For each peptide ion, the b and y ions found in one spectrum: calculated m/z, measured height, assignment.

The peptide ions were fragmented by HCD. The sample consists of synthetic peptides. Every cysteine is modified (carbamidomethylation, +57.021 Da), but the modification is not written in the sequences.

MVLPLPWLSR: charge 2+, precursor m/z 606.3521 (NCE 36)
1080.656: 19 y9+ | 981.588: 178 y8+ | 868.504: 999 y7+ | 771.451: 88 y6+
658.367: 526 y5+ | 561.314: 45 y4+ | 491.298: 11 y8++ | 441.253: 11 b4+
434.756: 16 y7++ | 386.229: 10 y6++ | 375.235: 32 y3+ | 344.200: 25 b3+
329.687: 176 y5++ | 262.151: 15 y2+ | 231.116: 481 b2+ | 175.119: 49 y1+

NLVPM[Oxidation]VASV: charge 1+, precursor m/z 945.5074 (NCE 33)
741.396: 8 b7+ | 718.380: 30 y7+ | 670.359: 12 b6+ | 619.312: 999 y6+
571.291: 22 b5+ | 522.259: 42 y5+ | 424.255: 12 b4+ | 375.224: 45 y4+
327.203: 229 b3+ | 276.155: 22 y3+ | 228.134: 283 b2+ | 205.118: 38 y2+

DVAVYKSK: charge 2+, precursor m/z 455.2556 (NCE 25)
763.398: 24 b7+ | 695.409: 999 y6+ | 676.366: 6 b6+ | 624.372: 282 y5+
548.271: 11 b5+ | 525.303: 323 y4+ | 397.742: 72 y7++ | 385.208: 43 b4+
362.240: 52 y3+ | 348.208: 216 y6++ | 312.689: 10 y5++ | 286.140: 260 b3+
234.145: 48 y2+ | 215.103: 475 b2+ | 147.113: 66 y1+

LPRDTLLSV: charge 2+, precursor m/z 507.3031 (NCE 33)
900.515: 57 y8+ | 896.520: 153 b8+ | 809.488: 754 b7+ | 803.462: 14 y7+
696.404: 986 b6+ | 583.320: 266 b5+ | 482.272: 40 b4+ | 448.764: 25 b8++
405.248: 6 b7++ | 367.245: 27 b3+ | 348.706: 26 b6++ | 318.202: 24 y3+
292.164: 29 b5++ | 241.640: 2 b4++ | 211.144: 4 b2+ | 205.118: 999 y2+
118.086: 317 y1+

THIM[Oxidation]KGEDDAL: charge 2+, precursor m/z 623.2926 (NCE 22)
1043.446: 81 b9+ | 1007.471: 470 y9+ | 928.419: 65 b8+ | 894.387: 182 y8+
813.392: 76 b7+ | 747.352: 40 y7+ | 627.328: 54 b5+ | 572.769: 148 y10++
557.745: 999 b10++ | 522.227: 324 b9++ | 499.233: 126 b4+ | 464.713: 104 b8++
352.198: 138 b3+ | 239.114: 415 b2+ | 203.139: 40 y2+ | 132.102: 32 y1+

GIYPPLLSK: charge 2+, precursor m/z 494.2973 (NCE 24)
841.482: 2 b8+ | 817.482: 432 y7+ | 754.450: 5 b7+ | 654.419: 999 y6+
641.366: 1 b6+ | 557.366: 221 y5+ | 460.313: 4 y4+ | 431.229: 6 b4+
409.245: 644 y7++ | 347.229: 8 y3+ | 334.176: 109 b3+ | 327.713: 195 y6++
279.186: 16 y5++ | 234.145: 12 y2+ | 171.113: 159 b2+ | 147.113: 8 y1+